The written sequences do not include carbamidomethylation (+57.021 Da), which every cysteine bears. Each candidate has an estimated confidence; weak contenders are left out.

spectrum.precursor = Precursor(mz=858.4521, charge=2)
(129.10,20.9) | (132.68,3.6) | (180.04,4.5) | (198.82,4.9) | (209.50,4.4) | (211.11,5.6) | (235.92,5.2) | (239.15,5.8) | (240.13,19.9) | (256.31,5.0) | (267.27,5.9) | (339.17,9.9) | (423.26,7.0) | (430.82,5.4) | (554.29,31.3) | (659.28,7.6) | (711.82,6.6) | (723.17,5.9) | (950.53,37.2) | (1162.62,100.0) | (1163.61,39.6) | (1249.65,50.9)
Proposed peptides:
- [-17.0265]-QVQKSPDGLEISYIR (0.90)
Monoisotopic mass: 1714.8890 Da; Matched intensity: 61%; Backbone bonds with an ion: 5 of 14; Precursor neutral mass: 1714.890 Da
Matched peaks: 211.11 = b_2, 339.17 = b_3, 554.29 = b_5, 950.53 = y_8, 1162.62 = y_10, 1249.65 = y_11

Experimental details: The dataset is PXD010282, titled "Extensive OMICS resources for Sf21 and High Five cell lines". The study's record names Spodoptera frugiperda and Trichoplusia ni. Experimental condition: strain: High Five; material: cells; extract: tryptic peptides, high pH reversed-phase prefractionated; method: MaxQuant Andromeda peak list, HCD FTMS. Digestion of the proteins employed trypsin. Fragments with a clear isotope pattern were recalculated as singly charged ions.